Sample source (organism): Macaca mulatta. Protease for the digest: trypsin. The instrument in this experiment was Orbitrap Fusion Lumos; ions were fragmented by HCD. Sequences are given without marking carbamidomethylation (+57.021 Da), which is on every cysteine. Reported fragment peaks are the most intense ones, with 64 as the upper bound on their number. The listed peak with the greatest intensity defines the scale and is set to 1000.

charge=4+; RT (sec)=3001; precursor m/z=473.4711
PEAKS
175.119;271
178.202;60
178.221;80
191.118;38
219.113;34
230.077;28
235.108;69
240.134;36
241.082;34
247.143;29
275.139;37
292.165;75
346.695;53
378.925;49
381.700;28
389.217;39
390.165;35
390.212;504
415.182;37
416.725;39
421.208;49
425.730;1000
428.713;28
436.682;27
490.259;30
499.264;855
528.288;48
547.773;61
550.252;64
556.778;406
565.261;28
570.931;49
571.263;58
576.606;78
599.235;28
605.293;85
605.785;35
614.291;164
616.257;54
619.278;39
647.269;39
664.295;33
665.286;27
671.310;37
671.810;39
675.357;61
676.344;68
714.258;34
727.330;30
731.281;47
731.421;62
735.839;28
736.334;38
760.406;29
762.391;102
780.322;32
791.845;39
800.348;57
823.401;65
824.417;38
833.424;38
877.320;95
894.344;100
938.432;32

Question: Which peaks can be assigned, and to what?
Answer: 425.730: y7++; 499.264: y8++; 390.212: y6++; 556.778: y9++; 175.119: y1; 614.291: y10++; 762.391: y6-NH3; 894.344: b7; 877.320: b7-NH3; 605.293: y10-H2O++; 576.606: y14+++; 292.165: b2; 235.108: int(SF); 550.252: b4; 547.773: y9-H2O++; 675.357: y5-NH3; 800.348: y13++; 346.695: y5++; 421.208: b3; 528.288: y4-NH3; 647.269: b5-NH3; 389.217: y3; 791.845: y13-NH3++; 416.725: y7-H2O++; 671.810: y11++ M+1; 191.118: int(FA-CO); 833.424: y7-NH3; 736.334: y12++ M+1; 275.139: b2-NH3; 671.310: y11++; 605.785: y10-NH3++; 390.165: b6++; 219.113: int(FA); 664.295: b5; 727.330: y12-NH3++; 490.259: y8-H2O++; 381.700: y6-NH3++; 230.077: int(ND); 735.839: y12++

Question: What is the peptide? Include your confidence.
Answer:
  YKEENDDFASFRVDR, probability 99%

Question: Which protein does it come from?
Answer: Histidine-rich glycoprotein (HRG, F6ZZL9), residues 165 to 179; it is shared, with other genes numbering 1.

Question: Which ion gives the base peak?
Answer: Ion: y7++. m/z: 425.730. Corresponds to the last 7 residues (ASFRVDR), charge 2+.

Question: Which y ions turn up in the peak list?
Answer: y1, y3, y5, y6, y7, y8, y9, y10, y11, y12, y13 and y14.